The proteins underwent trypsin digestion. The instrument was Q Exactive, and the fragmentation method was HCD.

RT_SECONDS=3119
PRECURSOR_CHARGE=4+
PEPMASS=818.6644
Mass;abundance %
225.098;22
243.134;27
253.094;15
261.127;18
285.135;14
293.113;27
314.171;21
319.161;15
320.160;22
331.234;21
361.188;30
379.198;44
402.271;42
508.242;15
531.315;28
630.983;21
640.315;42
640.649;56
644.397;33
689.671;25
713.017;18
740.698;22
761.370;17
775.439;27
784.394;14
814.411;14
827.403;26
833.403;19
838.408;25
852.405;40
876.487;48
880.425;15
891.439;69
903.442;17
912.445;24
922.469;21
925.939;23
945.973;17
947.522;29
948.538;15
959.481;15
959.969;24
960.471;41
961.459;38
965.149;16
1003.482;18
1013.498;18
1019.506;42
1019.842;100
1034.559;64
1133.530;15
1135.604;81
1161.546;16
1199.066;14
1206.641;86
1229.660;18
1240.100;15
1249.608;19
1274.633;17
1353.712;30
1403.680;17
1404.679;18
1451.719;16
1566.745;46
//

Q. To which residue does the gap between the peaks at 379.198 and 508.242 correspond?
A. The difference is 129.044, which corresponds to glutamate (E), residue mass 129.043.

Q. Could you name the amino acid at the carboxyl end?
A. Lysine, symbol K.

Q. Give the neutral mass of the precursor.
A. 3270.628 Da [(m/z − 1.00728) × 4].

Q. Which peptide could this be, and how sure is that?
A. {"SKYELEQYRQELVDHFATSATMLEALAK": "near certain"}

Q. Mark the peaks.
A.
1019.842 → y26^3 M+1
1206.641 → y12
1135.604 → y11
891.439 → b14^2
1034.559 → y10
640.649 → b15^3 M+1
876.487 → y8
379.198 → b3
402.271 → y4
640.315 → b15^3
1019.506 → y26^3
960.471 → b15^2 M+1
644.397 → y6
361.188 → b3-H2O
1353.712 → y13
947.522 → y9
531.315 → y5
775.439 → y7
243.134 → internal EL
293.113 → internal YE
959.969 → b15^2
225.098 → internal DH-CO
320.160 → internal FAT
331.234 → y3
314.171 → internal LEA
713.017 → b17^3
965.149 → y25^3
253.094 → internal DH
1240.100 → b21-H2O^2
508.242 → b4
285.135 → internal HF
784.394 → b12^2
814.411 → parent-NH3^4